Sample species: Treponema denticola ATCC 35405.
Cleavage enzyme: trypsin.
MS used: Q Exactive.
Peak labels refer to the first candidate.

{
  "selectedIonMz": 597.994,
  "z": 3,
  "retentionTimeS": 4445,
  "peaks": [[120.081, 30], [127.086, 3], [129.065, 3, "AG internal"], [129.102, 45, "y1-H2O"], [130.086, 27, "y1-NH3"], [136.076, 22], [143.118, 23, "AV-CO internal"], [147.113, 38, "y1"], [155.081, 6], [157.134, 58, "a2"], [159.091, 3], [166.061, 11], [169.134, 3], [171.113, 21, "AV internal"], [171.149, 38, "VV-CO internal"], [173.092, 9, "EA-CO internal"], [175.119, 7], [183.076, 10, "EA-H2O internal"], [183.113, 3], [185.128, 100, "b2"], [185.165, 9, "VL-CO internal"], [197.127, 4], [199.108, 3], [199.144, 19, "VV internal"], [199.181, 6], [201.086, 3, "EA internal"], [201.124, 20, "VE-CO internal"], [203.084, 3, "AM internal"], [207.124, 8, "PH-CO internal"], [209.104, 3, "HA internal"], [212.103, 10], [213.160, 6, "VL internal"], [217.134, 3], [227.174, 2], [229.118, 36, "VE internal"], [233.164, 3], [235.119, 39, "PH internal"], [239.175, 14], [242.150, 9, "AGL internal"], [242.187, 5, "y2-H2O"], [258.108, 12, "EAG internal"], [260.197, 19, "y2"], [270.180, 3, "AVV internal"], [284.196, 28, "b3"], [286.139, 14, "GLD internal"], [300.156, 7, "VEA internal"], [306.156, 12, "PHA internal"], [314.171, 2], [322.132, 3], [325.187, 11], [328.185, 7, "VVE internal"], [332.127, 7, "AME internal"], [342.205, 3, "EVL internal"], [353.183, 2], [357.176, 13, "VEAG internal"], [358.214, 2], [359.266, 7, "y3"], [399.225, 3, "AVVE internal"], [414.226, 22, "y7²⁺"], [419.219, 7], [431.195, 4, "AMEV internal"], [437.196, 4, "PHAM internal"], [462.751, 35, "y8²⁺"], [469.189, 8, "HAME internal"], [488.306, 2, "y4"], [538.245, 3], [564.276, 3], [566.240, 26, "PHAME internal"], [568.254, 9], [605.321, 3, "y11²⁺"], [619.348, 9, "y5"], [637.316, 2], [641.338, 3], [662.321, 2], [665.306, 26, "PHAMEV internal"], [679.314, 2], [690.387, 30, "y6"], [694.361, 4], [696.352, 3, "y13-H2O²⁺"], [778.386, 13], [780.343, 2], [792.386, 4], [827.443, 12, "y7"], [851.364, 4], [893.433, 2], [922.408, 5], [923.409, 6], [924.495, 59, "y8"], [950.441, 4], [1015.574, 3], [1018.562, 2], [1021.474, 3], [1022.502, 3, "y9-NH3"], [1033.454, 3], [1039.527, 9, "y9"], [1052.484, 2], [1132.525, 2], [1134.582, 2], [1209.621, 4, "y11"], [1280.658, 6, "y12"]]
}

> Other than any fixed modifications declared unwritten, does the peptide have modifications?
No modifications to list.

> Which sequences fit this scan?
LAVVEAGLDPHAMEVLK
Confidence: 0.99